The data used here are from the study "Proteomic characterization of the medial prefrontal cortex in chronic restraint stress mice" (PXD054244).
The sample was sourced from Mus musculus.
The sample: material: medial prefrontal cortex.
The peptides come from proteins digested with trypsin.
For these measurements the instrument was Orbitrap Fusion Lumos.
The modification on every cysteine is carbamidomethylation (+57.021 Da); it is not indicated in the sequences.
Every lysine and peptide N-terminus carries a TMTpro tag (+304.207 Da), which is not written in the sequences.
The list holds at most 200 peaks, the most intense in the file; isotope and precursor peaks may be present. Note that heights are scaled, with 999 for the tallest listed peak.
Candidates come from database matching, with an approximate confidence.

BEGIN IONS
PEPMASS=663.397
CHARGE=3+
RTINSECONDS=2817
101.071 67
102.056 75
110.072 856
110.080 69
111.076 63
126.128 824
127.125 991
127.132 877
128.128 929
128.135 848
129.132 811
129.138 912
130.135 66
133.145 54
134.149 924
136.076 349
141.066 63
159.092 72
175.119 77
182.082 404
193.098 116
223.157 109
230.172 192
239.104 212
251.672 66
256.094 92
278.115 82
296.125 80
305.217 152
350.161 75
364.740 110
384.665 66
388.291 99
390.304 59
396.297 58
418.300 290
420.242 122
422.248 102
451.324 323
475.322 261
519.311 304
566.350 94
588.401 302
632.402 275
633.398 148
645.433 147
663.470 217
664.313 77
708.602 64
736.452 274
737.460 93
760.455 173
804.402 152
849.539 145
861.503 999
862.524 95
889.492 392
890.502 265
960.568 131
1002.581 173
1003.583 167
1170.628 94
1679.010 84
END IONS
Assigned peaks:
451.324	y1 +K
566.350	y2 +D
736.452	y4 +GL
849.539	y5 +I
420.242	b1 +D
519.311	b2 +V
632.402	b3 +I
760.455	b4 +Q
889.492	b5 +E
1002.581	b6 +L
861.503	a5
101.071	Q immonium
102.056	E immonium
110.072	H immonium
305.217	cleaved tag
126.128	reporter
127.125	reporter
127.132	reporter
128.128	reporter
128.135	reporter
129.132	reporter
129.138	reporter
130.135	reporter
133.145	reporter
134.149	reporter
111.076	H immonium iso1
737.460	y4 iso1
890.502	b5 iso1
1003.583	b6 iso1
Peptide call: DVIQELHIGLDK
Estimated probability: 99%
Other possibilities: n/a
Modifications: only the fixed ones
Elemental formula: C77[13C]14H152N18[15N]4O26
Bond coverage: 10 of 11
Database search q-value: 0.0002
Protein match: SH3 domain-binding protein 4 (Sh3bp4, Q921I6)
Location: 911-922
Species: Mus musculus
Observed mass: 1987.169 Da